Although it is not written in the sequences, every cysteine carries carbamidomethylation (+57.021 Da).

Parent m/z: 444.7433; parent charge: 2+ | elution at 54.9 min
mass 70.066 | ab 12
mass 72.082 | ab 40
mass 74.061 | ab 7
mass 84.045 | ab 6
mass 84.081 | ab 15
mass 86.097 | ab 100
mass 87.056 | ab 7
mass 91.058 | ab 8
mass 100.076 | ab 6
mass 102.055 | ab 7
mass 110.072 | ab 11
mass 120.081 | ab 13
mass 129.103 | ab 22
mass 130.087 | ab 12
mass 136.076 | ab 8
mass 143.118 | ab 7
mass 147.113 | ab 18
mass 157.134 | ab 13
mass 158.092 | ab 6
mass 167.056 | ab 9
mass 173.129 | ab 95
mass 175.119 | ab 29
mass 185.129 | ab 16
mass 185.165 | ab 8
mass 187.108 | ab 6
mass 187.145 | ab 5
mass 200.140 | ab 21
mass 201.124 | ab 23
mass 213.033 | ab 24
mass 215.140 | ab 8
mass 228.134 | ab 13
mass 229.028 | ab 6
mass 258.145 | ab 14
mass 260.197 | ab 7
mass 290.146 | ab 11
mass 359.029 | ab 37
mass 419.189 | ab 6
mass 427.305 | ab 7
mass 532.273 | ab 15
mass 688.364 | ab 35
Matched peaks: y(1)+ 175.12; y(2)+ 290.15; y(3)+ 419.19; y(4)+ 532.27; y(6)+ 688.36; b(2)+ 201.12; b(3)+ 258.15; y(1)-NH3+ 158.09; a(2)+ 173.13; V immonium 72.08; E-H2O immonium 84.05; L/I immonium 86.10; E immonium 102.06
ID: SLGVIEDR (prob. 99%)
Theoretical neutral mass: 887.4712 Da
Backbone bonds with an ion: 6 of 7
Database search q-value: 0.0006
From protein: C6 domain-containing protein (CELE_F08F1.4, A0A4V0IJ83)
Residues: 77-84
Precursor neutral mass: 887.472 Da
Order not fixed by the main ion series: S1-L2

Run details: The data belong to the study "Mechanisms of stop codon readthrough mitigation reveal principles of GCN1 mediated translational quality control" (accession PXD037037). Species in the dataset: Caenorhabditis elegans and Homo sapiens. The proteins underwent trypsin digestion. Spectra were acquired by HCD fragmentation; the instrument was Q Exactive HF.